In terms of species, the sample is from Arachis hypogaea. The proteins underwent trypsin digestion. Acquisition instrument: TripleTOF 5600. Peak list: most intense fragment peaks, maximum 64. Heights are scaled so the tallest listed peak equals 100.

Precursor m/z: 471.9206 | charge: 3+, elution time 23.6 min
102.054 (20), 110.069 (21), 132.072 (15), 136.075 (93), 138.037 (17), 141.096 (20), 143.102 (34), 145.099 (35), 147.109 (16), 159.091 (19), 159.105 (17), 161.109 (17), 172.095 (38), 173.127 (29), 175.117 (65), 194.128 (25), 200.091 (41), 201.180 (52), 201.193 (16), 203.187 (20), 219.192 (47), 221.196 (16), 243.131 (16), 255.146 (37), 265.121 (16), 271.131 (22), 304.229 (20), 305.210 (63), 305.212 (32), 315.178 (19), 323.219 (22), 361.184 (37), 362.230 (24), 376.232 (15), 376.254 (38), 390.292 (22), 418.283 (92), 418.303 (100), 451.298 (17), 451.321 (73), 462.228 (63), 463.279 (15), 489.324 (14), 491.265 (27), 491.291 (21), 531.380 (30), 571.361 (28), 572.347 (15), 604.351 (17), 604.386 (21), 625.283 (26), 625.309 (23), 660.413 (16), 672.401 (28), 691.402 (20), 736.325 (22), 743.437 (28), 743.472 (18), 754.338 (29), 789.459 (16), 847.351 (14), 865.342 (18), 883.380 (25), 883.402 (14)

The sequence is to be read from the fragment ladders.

The precursor, m/z 471.9206 with charge state 3+, has neutral mass 1412.740 Da.

y ladder, starting at 19.018 for water plus a proton, read from the C-terminus:
y1 175.117: +156.099 = R
y 361.184: +186.067 = possibly W, or A + D, or E + G (order not shown)
y 462.228: +101.044 = T
y 625.283: +163.055 = Y
y 754.338: +129.055 = E
y 883.380: +129.042 = E
Subtract the last y ion from the whole peptide (MH+): 530.37 = possibly L/I + L/I, after taking off the terminal +304.21

Here is the b series, read from the N-terminus and starting from a proton (1.007):
b1 418.303: +417.296 = L/I with the terminal +304.21
b2 531.380: +113.077 = L/I
b3 660.413: +129.033 = E
b4 789.459: +129.046 = E

Reading, N- to C-terminus: [iTRAQ8plex]-LLEEYT{186.067}R (unresolved stretches are given as masses). Any L could be I.

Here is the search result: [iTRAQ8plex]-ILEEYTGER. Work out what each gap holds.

186.067 = GE (calculated 186.064)
The whole peptide comes to 1412.745 Da, against 1412.740 measured.

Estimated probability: 0.99
Ion assignments:
ion	m/z
y1 +R	175.117
y3 +GE	361.184
y4 +T	462.228
y5 +Y	625.283
y6 +E	754.338
y7 +E	883.380
b1 +[iTRAQ8plex]-I	418.303
b2 +L	531.380
b3 +E	660.413
b4 +E	789.459
y6-H2O	736.325
Imm-E	102.054
Imm-Y	136.075
tag ion	305.212